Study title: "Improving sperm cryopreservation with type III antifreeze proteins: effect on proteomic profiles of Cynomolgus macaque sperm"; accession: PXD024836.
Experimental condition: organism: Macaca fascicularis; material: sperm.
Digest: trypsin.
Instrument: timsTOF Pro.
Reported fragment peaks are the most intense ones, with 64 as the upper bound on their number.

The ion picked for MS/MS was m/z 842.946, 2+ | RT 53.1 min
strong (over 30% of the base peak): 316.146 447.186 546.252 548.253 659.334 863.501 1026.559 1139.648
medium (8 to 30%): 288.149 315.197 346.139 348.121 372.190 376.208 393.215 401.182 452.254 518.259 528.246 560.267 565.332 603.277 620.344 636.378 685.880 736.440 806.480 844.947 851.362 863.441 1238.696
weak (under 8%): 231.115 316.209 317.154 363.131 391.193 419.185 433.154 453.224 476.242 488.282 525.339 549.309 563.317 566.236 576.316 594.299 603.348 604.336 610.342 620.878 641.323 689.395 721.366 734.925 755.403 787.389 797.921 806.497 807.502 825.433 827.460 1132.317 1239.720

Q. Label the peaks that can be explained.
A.
315.197: y3
452.254: y4
565.332: y5
636.378: y6
806.480: y8
863.501: y9
1026.559: y10
1139.648: y11
1238.696: y12
734.925: y14++
316.146: b3
447.186: b4
546.252: b5
659.334: b6
721.366: b14++
528.246: b5-H2O
641.323: b6-H2O
288.149: a3
518.259: a5
231.115: VM internal
346.139: DVM internal
391.193: YGAV internal

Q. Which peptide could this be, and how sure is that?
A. TDVMVIYGAVALHAPK
ID confidence: confident, 99%
Could also be: none found

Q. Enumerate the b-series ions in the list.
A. b3, b4, b5, b6 and b14.

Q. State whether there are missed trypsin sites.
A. No, none.

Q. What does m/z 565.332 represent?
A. The ion y5 accounts for m/z 565.332: the last 5 residues (LHAPK), charge 1+.